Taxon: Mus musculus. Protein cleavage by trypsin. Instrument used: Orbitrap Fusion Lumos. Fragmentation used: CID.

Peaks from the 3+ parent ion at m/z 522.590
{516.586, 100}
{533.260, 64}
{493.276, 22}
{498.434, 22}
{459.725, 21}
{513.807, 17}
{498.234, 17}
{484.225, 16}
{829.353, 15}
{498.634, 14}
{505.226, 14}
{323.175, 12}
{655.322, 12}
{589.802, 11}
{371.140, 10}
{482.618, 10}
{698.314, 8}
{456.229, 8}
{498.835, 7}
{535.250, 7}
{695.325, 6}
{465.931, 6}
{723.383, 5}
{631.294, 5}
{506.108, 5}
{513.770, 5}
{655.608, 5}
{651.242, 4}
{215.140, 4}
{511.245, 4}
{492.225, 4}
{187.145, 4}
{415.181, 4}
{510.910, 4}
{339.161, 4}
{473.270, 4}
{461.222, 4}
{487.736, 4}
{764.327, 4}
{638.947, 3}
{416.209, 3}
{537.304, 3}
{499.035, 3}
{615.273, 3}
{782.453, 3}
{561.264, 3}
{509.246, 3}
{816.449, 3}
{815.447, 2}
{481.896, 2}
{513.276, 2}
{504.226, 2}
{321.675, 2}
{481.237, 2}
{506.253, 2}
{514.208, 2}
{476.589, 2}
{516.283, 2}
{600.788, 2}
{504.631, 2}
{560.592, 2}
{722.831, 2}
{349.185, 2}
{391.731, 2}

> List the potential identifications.
QQMIFSNRPDSSR, 99%

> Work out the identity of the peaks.
ion	m/z
y3+	349.19
b3-NH3+	371.14
y7++	416.21
y8++	459.73
b4-NH3+	484.23
precursor-H2O+++	516.59
y9++	533.26
y5+	561.26
y10++	589.80
b5-NH3+	631.29
y11++	655.32

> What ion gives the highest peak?
The signal at m/z 516.586 corresponds to precursor-H2O+++, namely the whole peptide after loss of water.

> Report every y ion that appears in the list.
y3, y5, y7, y8, y9, y10 and y11.

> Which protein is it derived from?
Histone-lysine N-methyltransferase SETD2 (Setd2, E9Q5F9), residues 1190 to 1202.